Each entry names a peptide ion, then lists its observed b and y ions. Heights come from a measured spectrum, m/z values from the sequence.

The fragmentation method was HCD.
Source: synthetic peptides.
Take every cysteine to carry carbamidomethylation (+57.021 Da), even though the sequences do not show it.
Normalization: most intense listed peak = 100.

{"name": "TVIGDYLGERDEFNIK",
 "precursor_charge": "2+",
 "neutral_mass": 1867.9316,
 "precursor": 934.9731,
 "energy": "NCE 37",
 "productMz": [147.113, 201.123, 260.197, 314.207, 374.240, 834.915, 921.479, 1107.543, 1219.595, 1220.627, 1383.690, 1495.706, 1555.739, 1609.749, 1668.823],
 "rel_int": [39, 100, 24, 10, 9, 13, 11, 39, 9, 20, 35, 7, 39, 15, 20],
 "label": ["y1", "b2", "y2", "b3", "y3", "y14^2", "y7", "y9", "b11", "y10", "y11", "b13", "y13", "b14", "y14"]}

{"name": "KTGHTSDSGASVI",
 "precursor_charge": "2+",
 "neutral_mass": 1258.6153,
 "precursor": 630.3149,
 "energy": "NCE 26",
 "productMz": [132.102, 230.150, 231.170, 318.202, 424.230, 436.199, 471.717, 515.233, 515.744, 525.278, 564.768, 612.310, 727.337, 814.369, 871.390, 942.428, 1029.460, 1030.480, 1128.528],
 "rel_int": [9, 1, 20, 3, 6, 3, 21, 100, 32, 5, 78, 5, 6, 2, 3, 20, 42, 14, 15],
 "label": ["y1", "b2", "y2", "y3", "b4", "b9^2", "b10^2", "b11^2", "y11^2", "b5", "b12^2", "b6", "b7", "b8", "b9", "b10", "b11", "y11", "b12"]}

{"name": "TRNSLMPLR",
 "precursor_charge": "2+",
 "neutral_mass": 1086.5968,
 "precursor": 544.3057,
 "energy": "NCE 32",
 "productMz": [175.119, 258.156, 288.203, 352.181, 372.199, 385.256, 400.708, 415.731, 459.231, 493.782, 516.296, 572.315, 629.380, 703.356, 716.412, 800.408, 830.455, 913.492],
 "rel_int": [100, 12, 5, 2, 4, 28, 6, 2, 8, 11, 24, 13, 10, 58, 20, 2, 46, 29],
 "label": ["y1", "b2", "y2", "b6^2", "b3", "y3", "b7^2", "y7^2", "b4", "y8^2", "y4", "b5", "y5", "b6", "y6", "b7", "y7", "b8"]}

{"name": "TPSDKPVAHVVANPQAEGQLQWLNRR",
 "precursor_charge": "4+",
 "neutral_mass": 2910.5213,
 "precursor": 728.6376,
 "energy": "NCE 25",
 "productMz": [199.108, 401.167, 467.243, 516.777, 529.262, 532.618, 566.311, 570.633, 585.828, 601.830, 650.349, 658.852, 685.868, 706.043, 795.096, 796.420, 798.424, 837.795, 855.445, 876.137, 890.964, 905.148, 933.479, 940.498, 990.032, 1316.696],
 "rel_int": [17, 11, 79, 100, 5, 22, 50, 6, 9, 36, 5, 40, 5, 18, 14, 8, 73, 12, 43, 5, 66, 32, 8, 99, 28, 5],
 "label": ["b2", "b4", "b9^2", "b10^2", "b5", "y13^3", "b11^2", "y14^3", "y9^2", "b12^2", "y10^2", "b13^2", "y11^2", "y18^3", "y21^3", "b8", "y13^2", "y22^3", "y14^2", "y23^3", "y15^2", "y24^3", "b9", "y16^2", "y17^2", "b13"]}

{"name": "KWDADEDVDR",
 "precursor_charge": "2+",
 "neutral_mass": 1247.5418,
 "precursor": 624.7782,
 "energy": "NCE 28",
 "productMz": [175.119, 290.146, 315.182, 389.214, 430.208, 501.246, 504.241, 560.731, 616.273, 633.284, 745.315, 748.311, 819.348, 860.342, 934.375, 959.411, 1074.438, 1120.454],
 "rel_int": [30, 3, 14, 28, 15, 3, 9, 6, 100, 27, 2, 19, 38, 13, 97, 3, 13, 95],
 "label": ["y1", "y2", "b2", "y3", "b3", "b4", "y4", "y9^2", "b5", "y5", "b6", "y6", "y7", "b7", "y8", "b8", "b9", "y9"]}

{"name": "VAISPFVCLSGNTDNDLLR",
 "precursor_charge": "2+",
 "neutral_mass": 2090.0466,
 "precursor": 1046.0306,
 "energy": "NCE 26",
 "productMz": [171.113, 175.119, 284.197, 288.203, 371.229, 401.287, 468.282, 516.314, 615.350, 630.357, 689.325, 714.419, 738.859, 745.384, 812.393, 846.432, 860.920, 874.449, 904.436, 960.474, 960.978, 987.533, 996.496, 1017.496, 1074.565, 1104.528, 1131.587, 1217.612, 1245.630, 1346.677, 1377.643, 1476.711, 1720.832, 1807.864],
 "rel_int": [6, 9, 12, 5, 21, 6, 3, 4, 10, 8, 1, 19, 2, 7, 1, 10, 100, 9, 52, 8, 9, 9, 2, 30, 5, 41, 1, 17, 1, 1, 44, 9, 12, 3],
 "label": ["b2", "y1", "b3", "y2", "b4", "y3", "b5", "y4", "b6", "y5", "y12^2", "b7", "y13^2", "y6", "y14^2", "y7", "y15^2", "b8", "y16^2", "y8", "y17^2", "b9", "y18^2", "y9", "b10", "y10", "b11", "y11", "b12", "b13", "y12", "y13", "y15", "y16"]}